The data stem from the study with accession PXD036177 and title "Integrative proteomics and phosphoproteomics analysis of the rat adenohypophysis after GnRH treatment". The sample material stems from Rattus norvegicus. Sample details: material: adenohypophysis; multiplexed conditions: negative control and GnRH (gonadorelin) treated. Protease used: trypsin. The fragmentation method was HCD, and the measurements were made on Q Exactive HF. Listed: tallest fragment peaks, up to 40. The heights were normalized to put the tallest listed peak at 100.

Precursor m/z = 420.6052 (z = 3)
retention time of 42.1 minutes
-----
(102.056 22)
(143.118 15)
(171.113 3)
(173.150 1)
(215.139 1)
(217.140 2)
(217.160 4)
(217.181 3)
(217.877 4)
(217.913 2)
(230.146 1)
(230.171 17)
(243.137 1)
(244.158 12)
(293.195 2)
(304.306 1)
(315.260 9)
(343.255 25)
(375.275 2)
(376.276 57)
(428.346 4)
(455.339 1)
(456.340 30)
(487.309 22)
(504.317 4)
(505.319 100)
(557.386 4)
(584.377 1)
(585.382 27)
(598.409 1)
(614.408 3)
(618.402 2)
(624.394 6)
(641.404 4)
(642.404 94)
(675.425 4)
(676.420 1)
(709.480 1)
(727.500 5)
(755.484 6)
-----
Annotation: 102.056: imm(E), 143.118: int(GI-CO), 171.113: int(GI), 215.139: int(LE-CO), 230.171: cleaved tag, 243.137: int(LE), 244.158: y2-H2O++, 315.260: a1+, 343.255: b1+, 376.276: y1+, 428.346: a2+, 456.340: b2+, 487.309: y2-H2O+, 505.319: y2+, 557.386: a3+, 585.382: b3+, 614.408: a4+, 618.402: y3+, 624.394: b4-H2O+, 642.404: b4+, 675.425: y4+, 755.484: b5+
Putative IDs: {"(+229.16)-LLEGIEK(+229.16)": "50%", "(+229.16)-ILEGLEK(+229.16)": "50%"}
Precursor neutral mass: 1258.794 Da